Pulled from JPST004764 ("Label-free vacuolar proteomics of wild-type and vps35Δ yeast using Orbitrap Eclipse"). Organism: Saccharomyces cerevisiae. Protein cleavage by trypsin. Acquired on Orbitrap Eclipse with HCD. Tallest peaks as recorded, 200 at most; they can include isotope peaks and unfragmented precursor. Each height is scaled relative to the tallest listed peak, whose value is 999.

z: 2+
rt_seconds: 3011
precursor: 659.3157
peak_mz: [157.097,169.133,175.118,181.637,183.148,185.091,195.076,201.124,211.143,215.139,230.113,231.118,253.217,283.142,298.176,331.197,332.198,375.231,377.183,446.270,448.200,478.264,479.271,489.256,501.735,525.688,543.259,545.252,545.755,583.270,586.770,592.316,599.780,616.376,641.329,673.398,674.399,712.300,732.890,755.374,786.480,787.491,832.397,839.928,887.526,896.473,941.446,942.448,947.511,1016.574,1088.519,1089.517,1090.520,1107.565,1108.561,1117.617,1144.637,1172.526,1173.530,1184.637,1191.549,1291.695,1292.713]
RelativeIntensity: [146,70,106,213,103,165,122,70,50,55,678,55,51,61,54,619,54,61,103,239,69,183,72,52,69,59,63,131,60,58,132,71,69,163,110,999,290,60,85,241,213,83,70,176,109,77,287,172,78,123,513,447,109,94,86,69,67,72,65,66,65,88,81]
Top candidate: TQFWNYFPSK (secure, 99%)
Elemental formula: C65H84N14O16
Matched intensity: 42%
Bonds covered: 6 of 9
Source protein: Ribonuclease T2-like (RNY1, Q02933)
Protein's organism: Saccharomyces cerevisiae
Termini: one end was not made by the enzyme
Order not shown by the fragments: T1-Q2, P8-K10
Fragment matches: 230.113 b2; 231.118 b2 isotope; 331.197 y3; 332.198 y3 isotope; 377.183 b3; 448.200 int FWN; 478.264 y4; 479.271 y4 isotope; 545.252 b4-H2O; 599.780 y9-H2O++; 641.329 y5; 755.374 y6; 941.446 y7; 942.448 y7 isotope; 1088.519 y8; 1089.517 y8 isotope; 1090.520 y8 2nd isotope